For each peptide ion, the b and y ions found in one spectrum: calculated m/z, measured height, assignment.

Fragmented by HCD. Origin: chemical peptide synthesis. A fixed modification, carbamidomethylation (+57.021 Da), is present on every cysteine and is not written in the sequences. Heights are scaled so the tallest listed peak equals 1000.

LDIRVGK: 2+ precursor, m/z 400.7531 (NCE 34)
• 147.113 ... 240 <y1>
• 204.134 ... 70 <y2>
• 229.118 ... 120 <b2>
• 286.698 ... 290 <y5++>
• 303.203 ... 70 <y3>
• 344.211 ... 70 <y6++>
• 459.304 ... 150 <y4>
• 498.303 ... 90 <b4>
• 572.388 ... 810 <y5>
• 654.393 ... 40 <b6>
• 687.415 ... 1000 <y6>

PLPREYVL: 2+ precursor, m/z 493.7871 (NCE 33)
• 132.102 ... 70 <y1>
• 211.144 ... 110 <b2>
• 231.170 ... 20 <y2>
• 297.174 ... 10 <b5++>
• 378.706 ... 50 <b6++>
• 593.341 ... 30 <b5>
• 679.377 ... 20 <y5>
• 756.404 ... 160 <b6>
• 776.430 ... 1000 <y6>
• 855.472 ... 80 <b7>
• 889.514 ... 100 <y7>

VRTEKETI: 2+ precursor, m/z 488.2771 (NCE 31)
• 132.102 ... 290 <y1>
• 233.150 ... 700 <y2>
• 256.177 ... 90 <b2>
• 372.206 ... 540 <b6++>
• 422.730 ... 810 <b7++>
• 486.267 ... 490 <b4>
• 490.287 ... 70 <y4>
• 614.362 ... 710 <b5>
• 743.405 ... 1000 <b6>
• 844.452 ... 160 <b7>

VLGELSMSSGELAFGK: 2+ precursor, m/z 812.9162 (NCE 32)
• 147.113 ... 80 <y1>
• 204.134 ... 390 <y2>
• 213.160 ... 740 <b2>
• 270.181 ... 400 <b3>
• 351.203 ... 570 <y3>
• 399.224 ... 510 <b4>
• 422.240 ... 470 <y4>
• 512.308 ... 70 <b5>
• 535.324 ... 290 <y5>
• 599.340 ... 20 <b6>
• 664.366 ... 60 <y6>
• 721.388 ... 270 <y7>
• 730.380 ... 20 <b7>
• 808.420 ... 340 <y8>
• 895.452 ... 740 <y9>
• 1026.492 ... 470 <y10>
• 1090.509 ... 20 <b11>
• 1113.525 ... 1000 <y11>
• 1226.609 ... 410 <y12>
• 1355.651 ... 50 <y13>
• 1412.673 ... 420 <y14>
• 1525.757 ... 20 <y15>

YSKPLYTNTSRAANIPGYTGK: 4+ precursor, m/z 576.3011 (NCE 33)
• 147.113 ... 80 <y1>
• 204.134 ... 130 <y2>
• 251.103 ... 50 <b2>
• 305.182 ... 220 <y3>
• 311.663 ... 480 <y6++>
• 379.198 ... 50 <b3>
• 427.226 ... 20 <b7++>
• 468.245 ... 90 <y4>
• 517.602 ... 10 <y15+++>
• 525.267 ... 260 <y5>
• 574.315 ... 10 <y11++>
• 589.334 ... 60 <b5>
• 617.831 ... 40 <y12++>
• 622.320 ... 1000 <y6>
• 642.002 ... 20 <y18+++>
• 656.338 ... 20 <b11++>
• 668.354 ... 110 <y13++>
• 684.701 ... 20 <y19+++>
• 691.857 ... 20 <b12++>
• 700.357 ... 20 <b19+++>
• 719.364 ... 30 <b20+++>
• 725.376 ... 140 <y14++>
• 727.375 ... 70 <b13++>
• 735.404 ... 40 <y7>
• 752.398 ... 50 <b6>
• 775.900 ... 170 <y15++>
• 784.397 ... 370 <b14++>
• 840.939 ... 20 <b15++>
• 853.445 ... 10 <b7>
• 857.431 ... 50 <y16++>
• 913.973 ... 10 <y17++>
• 962.500 ... 60 <y18++>

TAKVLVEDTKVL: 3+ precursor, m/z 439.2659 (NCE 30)
• 132.102 ... 180 <y1>
• 173.092 ... 140 <b2>
• 231.170 ... 70 <y2>
• 257.173 ... 40 <b5++>
• 301.187 ... 110 <b3>
• 359.265 ... 130 <y3>
• 400.255 ... 390 <b4>
• 460.313 ... 260 <y4>
• 513.340 ... 1000 <b5>
• 572.353 ... 30 <y10++>
• 575.340 ... 300 <y5>
• 612.408 ... 310 <b6>
• 704.383 ... 280 <y6>
• 803.451 ... 50 <y7>
• 856.477 ... 30 <b8>